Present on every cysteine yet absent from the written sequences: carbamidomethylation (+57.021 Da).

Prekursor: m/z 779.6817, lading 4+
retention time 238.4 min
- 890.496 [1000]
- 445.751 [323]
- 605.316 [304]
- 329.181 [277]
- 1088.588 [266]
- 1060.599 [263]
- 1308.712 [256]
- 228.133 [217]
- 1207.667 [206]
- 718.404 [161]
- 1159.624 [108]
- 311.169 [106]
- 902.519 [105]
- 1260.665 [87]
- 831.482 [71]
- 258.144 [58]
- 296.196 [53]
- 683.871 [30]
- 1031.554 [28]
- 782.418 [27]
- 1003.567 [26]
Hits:
  AGVTPVVFDKNPEIGGLLTFGIPEFKLEK - 90%
Modifications: none
Molecular formula: C147H231N33O41
Monoisotopic mass: 3114.7005 Da
Error: -0.9 ppm
Backbone bonds with an ion: 6 of 28
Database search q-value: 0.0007
From protein: Glutamate synthase (NADPH) beta subunit (gltD, Q88CV5)
Observed mass: 3114.698 Da
Order taken from the database: A1-V3, P5-L18, G21-I22, P23-K29
Ion assignments:
890.496	y(7)
445.751	y(7)++
1060.599	y(9)
1207.667	y(10)
1308.712	y(11)
228.133	b(3)
329.181	b(4)
258.144	y(2)-H2O
311.169	b(4)-H2O
296.196	int. PVV

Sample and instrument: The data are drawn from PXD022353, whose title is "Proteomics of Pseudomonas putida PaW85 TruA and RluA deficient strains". The specimen is from Pseudomonas putida KT2440. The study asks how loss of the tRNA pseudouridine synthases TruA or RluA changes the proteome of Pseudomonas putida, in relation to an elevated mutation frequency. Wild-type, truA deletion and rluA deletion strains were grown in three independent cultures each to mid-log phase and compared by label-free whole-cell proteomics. Sample conditions: strain: PaW85 (KT2440 isogenic); material: whole cells; genotype: truA deletion; medium: M9 glucose + casamino acids; time: mid-log phase. Proteolysis was carried out with trypsin. Data acquired on LTQ Orbitrap XL.